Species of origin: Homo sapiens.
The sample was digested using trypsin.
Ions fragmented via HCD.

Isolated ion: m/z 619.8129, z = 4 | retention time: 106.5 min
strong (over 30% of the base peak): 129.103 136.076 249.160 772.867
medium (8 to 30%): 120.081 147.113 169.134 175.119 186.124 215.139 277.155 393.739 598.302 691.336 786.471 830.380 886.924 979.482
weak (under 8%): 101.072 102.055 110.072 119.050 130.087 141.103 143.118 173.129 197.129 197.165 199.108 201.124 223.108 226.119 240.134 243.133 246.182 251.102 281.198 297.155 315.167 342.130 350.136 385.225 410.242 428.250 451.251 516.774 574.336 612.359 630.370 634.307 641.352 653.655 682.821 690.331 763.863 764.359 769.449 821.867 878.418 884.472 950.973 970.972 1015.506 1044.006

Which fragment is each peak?
imm(Y) 136.08; a2 249.16; y12++ 772.87; y6++ 393.74; y13++ 830.38; int. GK 186.12; y14++ 886.92; y1 175.12; b2 277.16; y11++ 691.34; y6 786.47; int. LE-CO 215.14; y16++ 979.48; y9++ 598.30; y12-NH3++ 764.36; imm(E) 102.06; y13-NH3++ 821.87; int. EGK-H2O 297.16; int. LE 243.13; y17++ 1044.01; y6-NH3 769.45; y7-NH3 884.47; y8++ 516.77; int. LEGK 428.25; y5-NH3 641.35; y14-NH3++ 878.42; int. YGE 350.14; y6-NH3++ 385.23; int. EGK 315.17; y16-NH3++ 970.97; y15++ 950.97; y11-NH3++ 682.82; y7++ 451.25; y8-NH3 1015.51; y12-H2O++ 763.86

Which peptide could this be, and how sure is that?
IYLEGKIDYGEYMDKNNVRR
How sure: very strong

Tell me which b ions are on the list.
b2.

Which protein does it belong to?
Single-stranded DNA-binding protein, mitochondrial (SSBP1, Q04837), residues 108 to 127.